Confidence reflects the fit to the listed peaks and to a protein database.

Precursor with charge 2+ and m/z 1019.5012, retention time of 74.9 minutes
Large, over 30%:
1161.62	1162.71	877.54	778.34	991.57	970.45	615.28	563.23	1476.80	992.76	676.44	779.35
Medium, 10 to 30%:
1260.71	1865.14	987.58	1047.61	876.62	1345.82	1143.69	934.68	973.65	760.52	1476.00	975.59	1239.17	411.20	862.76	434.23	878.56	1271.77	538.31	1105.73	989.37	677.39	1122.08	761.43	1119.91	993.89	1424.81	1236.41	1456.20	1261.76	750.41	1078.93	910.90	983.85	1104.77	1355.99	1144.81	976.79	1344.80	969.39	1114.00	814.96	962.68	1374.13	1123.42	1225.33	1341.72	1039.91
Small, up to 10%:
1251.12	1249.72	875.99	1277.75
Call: (fo)-APVDFGYVGIDSILEQMR
Chance of being right: 90%
Alternative assignments: n/a
Modifications: formylation on the N-terminus; Theoretical neutral mass: 2036.9877 Da; Precursor error: +0.1 ppm; Explained intensity: 51%; Backbone bonds with an ion: 12 of 17; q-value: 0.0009; Order not fixed by the main ion series: P2-D4, F5-G6, Q16-R18
Assignments: 1161.62: y10, 877.54: b8, 778.34: b7, 991.57: y8, 970.45: y17 2+, 615.28: b6, 563.23: y4, 676.44: y5, 1260.71: y11, 1047.61: b10, 876.62: y7, 1143.69: y10-H2O, 934.68: b9, 973.65: y8-H2O, 760.52: b7-H2O, 1476.00: b14, 411.20: b4, 434.23: y3, 878.56: b8 13C, 677.39: y5 13C, 1261.76: y11 13C, 750.41: a7, 1104.77: y9, 1144.81: y10-H2O 13C, 1344.80: b13-H2O, 1249.72: b12

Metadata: Taxonomy: Rattus norvegicus. Conditions of this sample: material: brain membranes; extract: affinity purified protein complexes, in-gel tryptic digest. Proteins were cut into peptides with trypsin. For these measurements the instrument was LTQ Orbitrap Elite. Fragment masses are of low resolution, good to about 0.5 m/z.